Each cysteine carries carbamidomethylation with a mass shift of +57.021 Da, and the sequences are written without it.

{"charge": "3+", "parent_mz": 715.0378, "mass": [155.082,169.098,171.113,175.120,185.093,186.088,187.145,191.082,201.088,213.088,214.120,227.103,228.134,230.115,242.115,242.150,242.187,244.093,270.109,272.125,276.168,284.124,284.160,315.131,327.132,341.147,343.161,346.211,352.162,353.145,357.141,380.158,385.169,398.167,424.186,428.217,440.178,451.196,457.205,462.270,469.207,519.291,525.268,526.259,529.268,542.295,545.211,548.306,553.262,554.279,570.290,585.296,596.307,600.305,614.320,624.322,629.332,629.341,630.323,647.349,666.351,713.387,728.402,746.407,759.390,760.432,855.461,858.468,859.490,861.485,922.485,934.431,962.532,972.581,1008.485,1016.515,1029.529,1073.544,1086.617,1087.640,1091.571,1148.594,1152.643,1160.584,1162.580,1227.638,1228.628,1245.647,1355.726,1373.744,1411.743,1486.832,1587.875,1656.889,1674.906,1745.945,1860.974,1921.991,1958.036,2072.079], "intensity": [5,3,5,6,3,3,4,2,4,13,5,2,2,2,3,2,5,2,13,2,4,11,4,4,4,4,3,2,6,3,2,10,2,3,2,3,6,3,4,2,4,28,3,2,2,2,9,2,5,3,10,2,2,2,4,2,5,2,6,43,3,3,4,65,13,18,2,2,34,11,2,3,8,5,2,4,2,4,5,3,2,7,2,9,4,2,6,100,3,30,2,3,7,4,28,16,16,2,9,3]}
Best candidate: AGGPDASTIKPGETTIQGSVTR [very high, 99%]
Calculated mass: 2142.0917 Da
Backbone bonds with an ion: 19 of 21
Protein match: alpha-amylase (SRIMR7_16610, A0ABY3Z1E6)
Precursor neutral mass: 2142.092 Da
Cleavage: one end was not made by the enzyme
Order not fixed by the main ion series: S19-V20
Marked peaks: {"1245.647": "y(12)", "647.349": "y(6)", "1373.744": "y(13)", "519.291": "y(5)", "1674.906": "y(16)", "760.432": "y(7)", "1860.974": "y(18)", "1745.945": "y(17)", "270.109": "internal GPD", "213.088": "internal PD", "284.124": "internal PDA", "861.485": "y(8)", "380.158": "b(5)-H2O", "1958.036": "y(19)", "962.532": "y(9)", "1587.875": "y(15)", "1148.594": "y(11)", "175.120": "y(1)", "630.323": "y(6)-NH3", "1228.628": "y(12)-NH3", "242.187": "internal IK", "629.332": "y(6)-H2O", "155.082": "internal GP", "469.207": "b(6)", "276.168": "y(2)", "614.320": "y(12)-H2O++", "327.132": "internal GGPD", "1656.889": "y(16)-H2O", "341.147": "internal GPDA", "451.196": "b(6)-H2O", "1355.726": "y(13)-H2O", "398.167": "b(5)", "1486.832": "y(14)", "185.093": "internal PD-CO", "186.088": "b(3)", "2072.079": "y(21)", "1091.571": "y(10)", "462.270": "y(4)", "1227.638": "y(12)-H2O", "242.150": "internal IQ", "922.485": "y(18)-NH3++"}

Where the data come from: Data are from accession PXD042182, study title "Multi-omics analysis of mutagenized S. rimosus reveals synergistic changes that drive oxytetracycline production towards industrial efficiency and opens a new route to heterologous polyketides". Organism of origin: Streptomyces rimosus subsp. rimosus. Conditions of this sample: material: cells. The protease used was trypsin. These spectra were measured on Q Exactive HF. The peak lists were processed by MaxQuant, which moves fragments of known charge to their 1+ m/z.